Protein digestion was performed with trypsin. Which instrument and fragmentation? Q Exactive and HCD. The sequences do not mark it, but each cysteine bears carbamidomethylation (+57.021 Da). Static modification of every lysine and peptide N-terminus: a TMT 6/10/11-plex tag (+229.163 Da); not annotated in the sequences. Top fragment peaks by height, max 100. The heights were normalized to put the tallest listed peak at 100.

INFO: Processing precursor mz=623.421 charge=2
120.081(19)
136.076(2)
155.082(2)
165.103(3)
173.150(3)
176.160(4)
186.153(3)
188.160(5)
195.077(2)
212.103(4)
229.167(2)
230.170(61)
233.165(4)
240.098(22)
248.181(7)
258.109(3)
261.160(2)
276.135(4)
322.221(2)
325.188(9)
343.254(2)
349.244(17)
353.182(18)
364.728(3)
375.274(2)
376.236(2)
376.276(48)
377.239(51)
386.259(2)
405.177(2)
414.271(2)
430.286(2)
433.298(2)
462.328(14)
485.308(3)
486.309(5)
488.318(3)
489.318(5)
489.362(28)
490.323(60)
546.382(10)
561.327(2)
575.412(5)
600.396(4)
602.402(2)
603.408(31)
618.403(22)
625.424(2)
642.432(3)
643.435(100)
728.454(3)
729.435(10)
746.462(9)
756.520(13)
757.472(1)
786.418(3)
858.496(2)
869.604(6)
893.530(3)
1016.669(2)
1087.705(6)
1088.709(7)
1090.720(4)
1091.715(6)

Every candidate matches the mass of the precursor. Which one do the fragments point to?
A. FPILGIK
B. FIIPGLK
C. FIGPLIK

Result: B, FIIPGLK.

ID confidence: confident
Peak assignments: 376.28 = y1+ | 489.36 = y2+ | 546.38 = y3+ | 643.44 = y4+ | 322.22 = y4++ | 756.52 = y5+ | 869.60 = y6+ | 377.24 = b1+ | 490.32 = b2+ | 603.41 = b3+ | 625.42 = y4-H2O+ | 349.24 = a1+ | 462.33 = a2+ | 575.41 = a3+ | 155.08 = int PG | 120.08 = Imm-F | 230.17 = cleaved tag